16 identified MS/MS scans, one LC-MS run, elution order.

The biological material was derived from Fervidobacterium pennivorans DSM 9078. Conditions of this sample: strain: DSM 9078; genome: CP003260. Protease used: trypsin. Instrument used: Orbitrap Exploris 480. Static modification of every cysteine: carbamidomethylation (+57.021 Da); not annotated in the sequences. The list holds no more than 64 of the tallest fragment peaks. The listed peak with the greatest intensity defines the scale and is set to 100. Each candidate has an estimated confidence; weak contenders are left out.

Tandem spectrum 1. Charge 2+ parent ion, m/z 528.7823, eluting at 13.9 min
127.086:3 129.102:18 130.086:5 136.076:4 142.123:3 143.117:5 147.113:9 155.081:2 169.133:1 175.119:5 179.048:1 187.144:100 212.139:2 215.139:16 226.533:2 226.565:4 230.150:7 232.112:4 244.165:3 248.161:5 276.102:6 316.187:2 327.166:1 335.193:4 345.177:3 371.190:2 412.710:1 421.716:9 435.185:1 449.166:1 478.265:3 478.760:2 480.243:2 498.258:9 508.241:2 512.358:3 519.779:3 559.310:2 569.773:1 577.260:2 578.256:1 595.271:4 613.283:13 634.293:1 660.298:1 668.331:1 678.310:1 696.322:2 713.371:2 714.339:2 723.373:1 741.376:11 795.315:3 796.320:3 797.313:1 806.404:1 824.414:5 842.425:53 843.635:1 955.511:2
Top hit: TITKDYSTK
Probability correct: 99%
Other contenders: n/a
Order not shown by the fragments: none
Fragment ions:
a2: 187.14
y7: 842.43
y1-18: 129.10
b2: 215.14
y5: 613.28
y6: 741.38
y1: 147.11
y4: 498.26
y7^2: 421.72
y2-18: 230.15
y1-17: 130.09
y7-18: 824.41
y2: 248.16
y3: 335.19
y5-18: 595.27
imm. Y: 136.08
prec-18^2: 519.78
internal TKD: 345.18
y4-18: 480.24
b3: 316.19
internal TKDY: 508.24
b5: 559.31
y8: 955.51
y6^2: 371.19
y6-18: 723.37
y7-18^2: 412.71
internal TKD-18: 327.17

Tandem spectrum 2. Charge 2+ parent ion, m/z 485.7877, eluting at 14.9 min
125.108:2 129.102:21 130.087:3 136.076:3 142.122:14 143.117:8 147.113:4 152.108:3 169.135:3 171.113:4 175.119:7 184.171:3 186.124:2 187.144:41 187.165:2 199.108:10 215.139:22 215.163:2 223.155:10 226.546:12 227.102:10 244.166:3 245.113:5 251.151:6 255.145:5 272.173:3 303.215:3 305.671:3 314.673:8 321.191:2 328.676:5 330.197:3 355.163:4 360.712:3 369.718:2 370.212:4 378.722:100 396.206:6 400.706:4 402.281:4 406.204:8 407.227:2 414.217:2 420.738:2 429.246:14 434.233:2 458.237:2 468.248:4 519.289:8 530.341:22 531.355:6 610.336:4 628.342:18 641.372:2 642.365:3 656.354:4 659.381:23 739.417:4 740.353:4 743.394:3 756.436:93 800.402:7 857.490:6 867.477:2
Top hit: ITPEQVRK
Probability correct: 99%
Other contenders: n/a
Order not shown by the fragments: none
Fragment ions:
y6^2: 378.72
y6: 756.44
a2: 187.14
y5: 659.38
b2: 215.14
y4: 530.34
y1-18: 129.10
y7^2: 429.25
internal TP: 199.11
internal PE: 227.10
y7: 857.49
y6-17: 739.42
internal TP-28: 171.11
internal PEQ: 355.16
y1: 147.11
y3: 402.28
y6-17^2: 370.21
y2: 303.22
y1-17: 130.09
y5-17: 642.37
y5^2: 330.20
y5-18: 641.37
y5-18^2: 321.19
y6-18^2: 369.72
y7-17^2: 420.74

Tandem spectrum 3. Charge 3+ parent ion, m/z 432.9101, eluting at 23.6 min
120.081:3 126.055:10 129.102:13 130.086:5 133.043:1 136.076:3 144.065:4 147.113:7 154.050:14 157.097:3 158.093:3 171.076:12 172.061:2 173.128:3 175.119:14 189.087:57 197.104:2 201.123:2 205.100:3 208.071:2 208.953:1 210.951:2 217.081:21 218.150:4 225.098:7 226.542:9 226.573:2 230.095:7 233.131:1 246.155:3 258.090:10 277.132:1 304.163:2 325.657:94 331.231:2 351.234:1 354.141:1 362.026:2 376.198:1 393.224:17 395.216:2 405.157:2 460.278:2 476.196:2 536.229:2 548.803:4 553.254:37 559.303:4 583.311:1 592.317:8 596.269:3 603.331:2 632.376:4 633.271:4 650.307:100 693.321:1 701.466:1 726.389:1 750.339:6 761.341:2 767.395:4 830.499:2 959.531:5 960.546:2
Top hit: ISHEELKELAK
Probability correct: 90%
Other contenders: n/a
Order not shown by the fragments: L6-K7
Fragment ions:
y1-18: 129.10
y10^2: 592.32
y1: 147.11
y1-17: 130.09
y8: 959.53
y9^2: 548.80
y2: 218.15
a2: 173.13
b5: 596.27
y10^3: 395.22
y4: 460.28
y7: 830.50
y3: 331.23
b2: 201.12
y10-18^2: 583.31
y6^2: 351.23
y6: 701.47

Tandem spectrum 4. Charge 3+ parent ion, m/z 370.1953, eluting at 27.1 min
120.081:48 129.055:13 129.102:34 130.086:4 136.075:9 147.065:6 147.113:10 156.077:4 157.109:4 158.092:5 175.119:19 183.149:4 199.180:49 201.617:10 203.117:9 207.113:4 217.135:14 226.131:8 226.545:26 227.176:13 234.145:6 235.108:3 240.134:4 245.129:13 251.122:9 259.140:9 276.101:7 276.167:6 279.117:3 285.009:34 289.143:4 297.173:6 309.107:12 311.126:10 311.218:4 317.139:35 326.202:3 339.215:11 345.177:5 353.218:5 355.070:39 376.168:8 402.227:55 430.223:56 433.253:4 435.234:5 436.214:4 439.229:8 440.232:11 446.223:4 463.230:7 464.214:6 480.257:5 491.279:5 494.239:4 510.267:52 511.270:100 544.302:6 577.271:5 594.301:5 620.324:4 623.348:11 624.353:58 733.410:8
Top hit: PFMIEKESK
Probability correct: 90%
Other contenders: n/a
Order not shown by the fragments: P1-F2, K6-E7
Fragment ions:
imm. F: 120.08
y1-18: 129.10
a2: 217.14
b2: 245.13
y1: 147.11
b3: 376.17
y6: 733.41
y2: 234.15
y3-18: 345.18
y4: 491.28
y5: 620.32
y1-17: 130.09

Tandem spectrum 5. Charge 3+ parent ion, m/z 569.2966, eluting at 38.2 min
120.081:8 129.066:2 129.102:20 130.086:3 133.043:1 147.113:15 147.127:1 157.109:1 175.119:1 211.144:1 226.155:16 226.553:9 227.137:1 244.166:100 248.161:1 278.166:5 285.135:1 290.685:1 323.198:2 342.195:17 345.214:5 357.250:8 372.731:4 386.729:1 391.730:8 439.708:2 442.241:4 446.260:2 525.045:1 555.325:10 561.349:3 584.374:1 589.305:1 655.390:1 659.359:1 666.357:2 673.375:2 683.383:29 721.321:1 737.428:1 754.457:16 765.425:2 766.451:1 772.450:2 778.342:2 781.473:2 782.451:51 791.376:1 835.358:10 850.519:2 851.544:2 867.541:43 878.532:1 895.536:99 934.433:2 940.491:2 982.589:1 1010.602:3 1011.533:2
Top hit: IKHFFVVGGCDTPTK
Probability correct: 90%
Other contenders: n/a
Order not shown by the fragments: I1-F5, C10-D11
Fragment ions:
y1-18: 129.10
y1: 147.11
y8: 835.36
imm. F: 120.08
y3: 345.21
y1-17: 130.09
y7: 778.34
y9: 934.43
y4: 446.26
b6: 772.45
b5: 673.38
b6^2: 386.73
y2: 248.16
y6: 721.32
imm. C(cam): 133.04
Likely also present: RGEVIQVLPK, 2+, precursor 569.85. Ions: y2 244.17, y3 357.25, b4 442.24, b5 555.33, y5 584.37, b6 683.38, b7 782.45, b8 895.54, y9 982.59

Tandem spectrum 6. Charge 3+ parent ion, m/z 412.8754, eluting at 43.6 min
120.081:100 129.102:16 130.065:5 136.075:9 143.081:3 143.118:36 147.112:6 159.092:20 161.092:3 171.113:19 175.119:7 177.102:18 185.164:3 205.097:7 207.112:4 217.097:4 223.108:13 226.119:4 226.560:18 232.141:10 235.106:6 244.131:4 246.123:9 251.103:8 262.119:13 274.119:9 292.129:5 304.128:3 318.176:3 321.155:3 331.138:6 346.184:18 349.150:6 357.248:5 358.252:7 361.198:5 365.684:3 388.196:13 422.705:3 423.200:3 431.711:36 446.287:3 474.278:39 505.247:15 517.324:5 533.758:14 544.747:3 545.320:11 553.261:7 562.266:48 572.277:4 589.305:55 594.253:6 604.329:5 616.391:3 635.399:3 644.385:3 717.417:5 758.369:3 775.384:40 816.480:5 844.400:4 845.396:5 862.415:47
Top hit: LGGFSWDKNGR
Probability correct: 99%
Other contenders: n/a
Order not shown by the fragments: none
Fragment ions:
imm. F: 120.08
y5: 589.31
y10^2: 562.27
y7: 862.42
y6: 775.38
y4: 474.28
a2: 143.12
y7^2: 431.71
imm. W: 159.09
b2: 171.11
y3: 346.18
internal GF-28: 177.10
y8^2: 505.25
y9^2: 533.76
y6^2: 388.20
internal GGF: 262.12
y2: 232.14
internal SW: 274.12
internal SW-28: 246.12
y1: 175.12
y10-18^2: 553.26
internal GF: 205.10
internal FS: 235.11
internal GGFS: 349.15
y7-17: 845.40
internal GFS: 292.13
internal FS-28: 207.11
y7-18: 844.40
y5-17: 572.28
internal DK: 244.13
internal FS-18: 217.10
y7-17^2: 423.20
y7-18^2: 422.71

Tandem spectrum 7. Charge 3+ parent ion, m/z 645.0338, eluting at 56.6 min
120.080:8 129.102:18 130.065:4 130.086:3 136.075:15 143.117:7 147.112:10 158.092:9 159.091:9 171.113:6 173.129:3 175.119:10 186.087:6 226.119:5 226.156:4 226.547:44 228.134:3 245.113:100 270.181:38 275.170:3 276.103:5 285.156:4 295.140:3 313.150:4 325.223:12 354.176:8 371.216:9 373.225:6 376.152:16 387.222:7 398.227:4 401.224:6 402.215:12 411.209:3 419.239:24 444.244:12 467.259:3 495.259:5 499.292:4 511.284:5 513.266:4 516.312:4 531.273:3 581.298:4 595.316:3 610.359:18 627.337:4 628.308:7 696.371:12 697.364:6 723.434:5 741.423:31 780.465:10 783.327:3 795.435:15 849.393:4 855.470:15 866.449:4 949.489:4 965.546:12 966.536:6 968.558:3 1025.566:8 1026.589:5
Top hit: NAPKADVVIGLNPQQLQK
Probability correct: 99%
Other contenders: n/a
Order not shown by the fragments: N1-A2, P3-V7, P13-Q14, Q15-L16
Fragment ions:
internal VIG: 270.18
y6: 741.42
internal PKADVV: 610.36
y1-18: 129.10
b8: 795.44
y7: 855.47
b7: 696.37
b10: 965.55
y1: 147.11
a2: 158.09
y6^2: 371.22
y9: 1025.57
internal PQQ: 354.18
b2: 186.09
internal PKADV: 511.28
y5-17: 627.34
b8^2: 398.23
internal GLN: 285.16
y4: 516.31
y4-17: 499.29
internal PQQL: 467.26
y8: 968.56
internal PQQLQ: 595.32
y1-17: 130.09
y2: 275.17

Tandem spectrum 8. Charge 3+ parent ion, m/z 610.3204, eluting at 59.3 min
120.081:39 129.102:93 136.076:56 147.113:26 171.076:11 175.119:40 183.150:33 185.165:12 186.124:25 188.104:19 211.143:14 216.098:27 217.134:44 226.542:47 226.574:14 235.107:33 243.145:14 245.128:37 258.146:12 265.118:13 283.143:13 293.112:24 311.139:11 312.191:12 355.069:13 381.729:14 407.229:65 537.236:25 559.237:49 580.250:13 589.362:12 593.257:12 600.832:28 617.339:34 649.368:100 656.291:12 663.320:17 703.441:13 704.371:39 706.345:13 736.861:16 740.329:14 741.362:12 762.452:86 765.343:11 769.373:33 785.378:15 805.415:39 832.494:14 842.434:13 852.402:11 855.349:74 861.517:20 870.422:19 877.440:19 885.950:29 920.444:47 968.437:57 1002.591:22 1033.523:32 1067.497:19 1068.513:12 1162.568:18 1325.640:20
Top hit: DFGKEYDIVIGGKPYK
Probability correct: 90%
Other contenders: n/a
Order not shown by the fragments: D1-Y6, G11-K13, P14-Y15
Fragment ions:
y6: 649.37
y1-18: 129.10
y7: 762.45
b7: 855.35
y3: 407.23
b8: 968.44
imm. Y: 136.08
imm. F: 120.08
a2: 235.11
b4-17^2: 216.10
y1: 147.11
y8: 861.52
b9: 1067.50
b10-18: 1162.57
y7^2: 381.73
b6: 740.33
internal GGK: 243.15

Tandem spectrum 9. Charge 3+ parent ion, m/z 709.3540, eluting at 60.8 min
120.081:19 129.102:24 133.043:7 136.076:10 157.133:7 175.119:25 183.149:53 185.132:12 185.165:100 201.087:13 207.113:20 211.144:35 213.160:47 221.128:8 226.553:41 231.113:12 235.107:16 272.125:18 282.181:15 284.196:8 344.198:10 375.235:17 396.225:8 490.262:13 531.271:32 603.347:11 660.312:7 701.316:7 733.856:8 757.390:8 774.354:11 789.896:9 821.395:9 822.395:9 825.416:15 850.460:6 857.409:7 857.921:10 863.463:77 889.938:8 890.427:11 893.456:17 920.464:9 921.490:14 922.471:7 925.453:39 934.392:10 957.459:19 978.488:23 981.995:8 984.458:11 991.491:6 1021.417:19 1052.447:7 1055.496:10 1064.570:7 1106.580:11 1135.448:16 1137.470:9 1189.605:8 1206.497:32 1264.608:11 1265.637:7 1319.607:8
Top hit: VLAEALM[+15.9949]EM[+15.9949]KDPYIDTVR
Probability correct: 99%
Other contenders: n/a
Order not shown by the fragments: V1-L2, A5-M9, P12-Y13, T16-V17
Fragment ions:
a2: 185.17
y7: 863.46
b2: 213.16
y16-64^2: 925.45
y1: 175.12
y8: 978.49
y16^2: 957.46
internal AEA: 272.13
y3: 375.24
y14-64^2: 825.42
y4: 490.26
y5: 603.35
y9: 1106.58
imm. Y: 136.08
b3: 284.20
y14^2: 857.41

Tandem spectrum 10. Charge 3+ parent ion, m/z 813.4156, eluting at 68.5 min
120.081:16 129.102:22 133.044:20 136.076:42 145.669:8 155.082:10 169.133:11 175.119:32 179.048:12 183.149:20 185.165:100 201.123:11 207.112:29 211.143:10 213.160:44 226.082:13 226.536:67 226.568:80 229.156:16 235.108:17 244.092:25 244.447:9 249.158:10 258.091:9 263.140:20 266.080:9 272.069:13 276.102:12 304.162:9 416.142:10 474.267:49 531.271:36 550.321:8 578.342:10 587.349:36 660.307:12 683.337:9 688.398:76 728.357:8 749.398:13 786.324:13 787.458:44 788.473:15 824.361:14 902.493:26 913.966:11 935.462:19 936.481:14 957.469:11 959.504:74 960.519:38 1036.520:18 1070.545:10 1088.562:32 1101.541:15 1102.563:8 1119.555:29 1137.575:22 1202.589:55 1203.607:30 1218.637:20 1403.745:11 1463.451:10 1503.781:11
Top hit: VIAQAEHWTTVNEGDVTIGIER
Probability correct: 99%
Other contenders: n/a
Order not shown by the fragments: V1-I2, A3-E6, G19-I20
Fragment ions:
a2: 185.17
y6: 688.40
y9: 959.50
y11: 1202.59
y4: 474.27
b2: 213.16
y7: 787.46
y5: 587.35
y1: 175.12
y10: 1088.56
b10-18: 1119.56
y8: 902.49
internal NE: 244.09
b10: 1137.58
b11-18: 1218.64
b8: 935.46
b9: 1036.52
b7: 749.40
internal NE-18: 226.08
y16^2: 913.97
y14: 1503.78
internal TV: 201.12
internal NEGD: 416.14
y10-18: 1070.55
y2: 304.16

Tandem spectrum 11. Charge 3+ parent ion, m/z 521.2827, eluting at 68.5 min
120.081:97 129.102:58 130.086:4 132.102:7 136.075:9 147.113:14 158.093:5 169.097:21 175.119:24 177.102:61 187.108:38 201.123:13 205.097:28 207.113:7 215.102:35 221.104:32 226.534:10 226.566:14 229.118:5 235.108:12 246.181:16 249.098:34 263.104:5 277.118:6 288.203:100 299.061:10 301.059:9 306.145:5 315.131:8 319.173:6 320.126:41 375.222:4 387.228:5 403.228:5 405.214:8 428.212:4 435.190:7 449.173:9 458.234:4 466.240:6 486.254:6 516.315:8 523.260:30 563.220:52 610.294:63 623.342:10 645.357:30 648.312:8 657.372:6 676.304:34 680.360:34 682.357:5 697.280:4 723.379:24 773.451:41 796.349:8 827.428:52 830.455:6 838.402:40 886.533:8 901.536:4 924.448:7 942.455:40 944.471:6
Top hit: [-17.0265]-QHAENLIKELDIR
Probability correct: 99%
Other contenders: n/a
Order not shown by the fragments: Q1-H2, A3-E4
Fragment ions:
y2: 288.20
b5: 563.22
y6: 773.45
b2: 249.10
b6: 676.30
a2: 221.10
y5: 645.36
y1: 175.12
b4: 449.17
y7: 886.53
y4: 516.32
internal AEN: 315.13
a6: 648.31
y11^2: 657.37
internal KELD: 486.25
y1-17: 158.09
y3: 403.23
y6^2: 387.23
internal AENL: 428.21

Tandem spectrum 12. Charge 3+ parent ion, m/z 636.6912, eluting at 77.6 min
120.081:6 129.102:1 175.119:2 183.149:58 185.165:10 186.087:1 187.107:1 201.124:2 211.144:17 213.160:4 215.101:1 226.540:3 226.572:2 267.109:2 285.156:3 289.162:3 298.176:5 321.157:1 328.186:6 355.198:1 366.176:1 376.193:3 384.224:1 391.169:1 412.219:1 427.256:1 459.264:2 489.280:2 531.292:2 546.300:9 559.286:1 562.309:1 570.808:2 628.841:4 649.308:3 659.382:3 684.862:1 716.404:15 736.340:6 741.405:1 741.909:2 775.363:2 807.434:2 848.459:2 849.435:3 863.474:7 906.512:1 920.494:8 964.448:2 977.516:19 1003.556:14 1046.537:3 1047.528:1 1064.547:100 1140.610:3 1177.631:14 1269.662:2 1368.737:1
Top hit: VLDVIVEHPVYGEIIGR
Probability correct: 90%
Other contenders: n/a
Order not shown by the fragments: V1-L2, Y11-G16
Fragment ions:
y9: 1003.56
a2: 185.17
b3: 328.19
b2: 213.16
y10: 1140.61
y1: 175.12
y15^2: 848.46
y11: 1269.66
y7: 807.43
y10^2: 570.81
y13^2+i: 741.91
y13^2: 741.41
b4: 427.26
y12: 1368.74
y8: 906.51
y12^2: 684.86
y10-17^2: 562.31

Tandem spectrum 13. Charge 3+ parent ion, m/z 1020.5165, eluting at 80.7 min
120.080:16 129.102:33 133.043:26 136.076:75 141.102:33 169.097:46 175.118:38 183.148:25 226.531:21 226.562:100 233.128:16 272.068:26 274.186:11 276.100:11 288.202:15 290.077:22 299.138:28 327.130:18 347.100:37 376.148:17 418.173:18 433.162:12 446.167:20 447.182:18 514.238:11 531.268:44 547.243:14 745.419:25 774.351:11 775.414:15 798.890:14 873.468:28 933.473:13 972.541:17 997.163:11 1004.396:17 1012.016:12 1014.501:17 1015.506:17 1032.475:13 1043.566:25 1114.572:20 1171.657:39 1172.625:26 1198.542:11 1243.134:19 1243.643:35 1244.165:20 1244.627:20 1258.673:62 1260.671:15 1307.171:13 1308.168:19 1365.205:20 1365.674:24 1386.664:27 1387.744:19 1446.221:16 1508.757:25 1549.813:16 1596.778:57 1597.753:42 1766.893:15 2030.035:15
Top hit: APYDGAGSLTVYVTDYKSGAAVQGATVELR
Probability correct: 90%
Other contenders: n/a
Order not shown by the fragments: A1-P2, Y3-D4, G5-A6, G7-L9, T10-V11, Y12-D15, Y16-K17, G19-A20, G24-E28
Fragment ions:
imm. Y: 136.08
y13: 1258.67
b2: 169.10
y12: 1171.66
y1: 175.12
y24^2+i: 1243.64
a2: 141.10
y8: 873.47
b28^2: 1386.66
y7: 745.42
y10: 1043.57
y21^2: 1114.57
y24^2: 1243.13
b4: 447.18
internal PYD: 376.15
y9: 972.54
prec-18^3: 1014.50
y15: 1549.81
y28^2: 1446.22
y15^2: 775.41
y2: 288.20
y26^2: 1307.17
b11: 1032.48

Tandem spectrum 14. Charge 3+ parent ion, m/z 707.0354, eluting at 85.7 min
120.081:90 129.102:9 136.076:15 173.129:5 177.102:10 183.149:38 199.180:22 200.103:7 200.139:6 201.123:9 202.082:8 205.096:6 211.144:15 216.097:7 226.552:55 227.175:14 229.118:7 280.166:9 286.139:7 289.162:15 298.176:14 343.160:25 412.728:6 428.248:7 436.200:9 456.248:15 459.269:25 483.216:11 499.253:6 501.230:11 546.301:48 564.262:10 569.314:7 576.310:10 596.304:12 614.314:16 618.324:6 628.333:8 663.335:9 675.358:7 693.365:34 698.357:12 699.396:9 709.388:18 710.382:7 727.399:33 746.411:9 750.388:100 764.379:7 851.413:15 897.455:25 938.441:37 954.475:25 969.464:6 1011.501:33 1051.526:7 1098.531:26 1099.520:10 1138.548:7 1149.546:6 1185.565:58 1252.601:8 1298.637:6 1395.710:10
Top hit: IDNLIAQVNSLSSTVQDSSK
Probability correct: 90%
Other contenders: n/a
Order not shown by the fragments: I1-D2, I5-V8, D17-K20
Fragment ions:
y9: 938.44
b3: 343.16
y8: 851.41
b4: 456.25
y5: 564.26
y1-18: 129.10
a2: 201.12
y6: 663.34
y4: 436.20
y12: 1252.60
y10: 1051.53
b2: 229.12
a4: 428.25
y7: 764.38
y11: 1138.55

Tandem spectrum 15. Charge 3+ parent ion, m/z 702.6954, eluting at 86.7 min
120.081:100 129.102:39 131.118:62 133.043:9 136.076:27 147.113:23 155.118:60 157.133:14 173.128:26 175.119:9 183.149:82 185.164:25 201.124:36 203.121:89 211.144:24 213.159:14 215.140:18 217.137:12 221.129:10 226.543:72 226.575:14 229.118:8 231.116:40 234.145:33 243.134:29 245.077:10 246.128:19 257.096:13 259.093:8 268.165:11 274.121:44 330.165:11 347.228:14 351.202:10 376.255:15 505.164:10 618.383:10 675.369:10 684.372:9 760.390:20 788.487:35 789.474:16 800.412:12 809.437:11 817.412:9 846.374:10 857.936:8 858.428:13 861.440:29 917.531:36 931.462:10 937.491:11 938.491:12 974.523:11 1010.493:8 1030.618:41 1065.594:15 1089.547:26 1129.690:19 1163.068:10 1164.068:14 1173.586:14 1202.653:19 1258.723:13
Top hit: VMLEMDEEVLEGIEITKK
Probability correct: 99%
Other contenders: n/a
Order not shown by the fragments: V1-M2, L3-E4, M5-E7, G12-I13, E14-I15, T16-K17
Fragment ions:
a2: 203.12
y9: 1030.62
b2: 231.12
y1-18: 129.10
y8: 917.53
y7: 788.49
y1: 147.11
y10: 1129.69
y3: 376.26
y11: 1258.72
y16^2: 938.49
y5: 618.38
y14^2: 817.41

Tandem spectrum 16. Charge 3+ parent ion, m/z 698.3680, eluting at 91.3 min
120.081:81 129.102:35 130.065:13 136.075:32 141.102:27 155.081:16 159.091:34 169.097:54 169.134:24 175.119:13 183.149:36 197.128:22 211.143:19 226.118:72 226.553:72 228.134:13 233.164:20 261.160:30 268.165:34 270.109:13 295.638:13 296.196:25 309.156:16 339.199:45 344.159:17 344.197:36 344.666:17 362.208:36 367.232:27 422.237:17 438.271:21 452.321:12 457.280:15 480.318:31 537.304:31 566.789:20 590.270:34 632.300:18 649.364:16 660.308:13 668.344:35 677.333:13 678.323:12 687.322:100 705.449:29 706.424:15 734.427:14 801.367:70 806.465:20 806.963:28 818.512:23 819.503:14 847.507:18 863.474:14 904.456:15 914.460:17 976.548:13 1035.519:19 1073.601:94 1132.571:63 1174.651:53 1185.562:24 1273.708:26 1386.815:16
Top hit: LFTIPGEPPNLLNPPTGCR
Probability correct: 90%
Other contenders: n/a
Order not shown by the fragments: L1-F2, I4-E7, P8-L11, P15-C18
Fragment ions:
y6: 687.32
imm. F: 120.08
y7: 801.37
b3-18: 344.20
b3: 362.21
y12^2: 668.34
y5: 590.27
b2: 261.16
internal PNLL: 438.27
a2: 233.16
y8: 914.46
internal PPNL: 422.24
internal PPN: 309.16
internal PPNLLN: 649.36
b4-18: 457.28
y1: 175.12
y5^2: 295.64
Likely also present: APVVLPQIVTPELTNMLKK, 3+, precursor 697.75. Ions: b2 169.10, b3 268.17, b4 367.23, b5 480.32, y6 734.43, b8 818.51, y7 847.51, y8 976.55, y9 1073.60, y10 1174.65